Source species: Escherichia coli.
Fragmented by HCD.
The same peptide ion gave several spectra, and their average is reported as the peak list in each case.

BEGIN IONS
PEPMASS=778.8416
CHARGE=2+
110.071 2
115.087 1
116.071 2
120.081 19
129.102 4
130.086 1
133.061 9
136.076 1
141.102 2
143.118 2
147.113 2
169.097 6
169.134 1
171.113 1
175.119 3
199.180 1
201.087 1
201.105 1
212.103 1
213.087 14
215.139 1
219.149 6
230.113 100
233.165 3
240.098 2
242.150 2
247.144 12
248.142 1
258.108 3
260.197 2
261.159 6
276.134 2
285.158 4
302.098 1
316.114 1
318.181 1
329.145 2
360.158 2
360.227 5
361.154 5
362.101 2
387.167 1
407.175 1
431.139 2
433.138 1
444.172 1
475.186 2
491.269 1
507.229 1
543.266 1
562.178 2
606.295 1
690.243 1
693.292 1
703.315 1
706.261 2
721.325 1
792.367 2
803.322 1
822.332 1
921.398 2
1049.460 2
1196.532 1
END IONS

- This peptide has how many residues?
  Residue count: 13.

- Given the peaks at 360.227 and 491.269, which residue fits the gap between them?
  It works out to 131.042, which fits methionine (M) (residue mass 131.040).

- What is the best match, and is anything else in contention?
  VFIMDDAEQFMPN 0.99

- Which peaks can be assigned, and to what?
  120.081 Imm-F, 133.061 y1+, 201.087 internal AE, 212.103 y2-H2O+, 213.087 y2-NH3+, 219.149 a2+, 230.113 y2+, 233.165 internal FI-CO, 240.098 internal EQ-H2O, 247.144 b2+, 248.142 internal QF-CO, 258.108 internal EQ, 261.159 internal FI, 276.134 internal QF, 302.098 internal DDA, 316.114 internal DAE, 329.145 internal AEQ, 360.158 internal IMD, 360.227 b3+, 361.154 y3+, 362.101 internal MDD, 407.175 internal QFM, 431.139 internal DDAE, 433.138 internal MDDA, 444.172 internal DAEQ, 475.186 internal IMDD, 491.269 b4+, 507.229 internal FIMD, 606.295 b5+, 703.315 b6-H2O+, 721.325 b6+, 792.367 b7+, 921.398 b8+, 1049.460 b9+, 1196.532 b10+

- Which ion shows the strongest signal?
  m/z 230.113 represents y2+, namely the last 2 residues (PN), charge 1+.

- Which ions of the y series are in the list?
  y1, y2 and y3.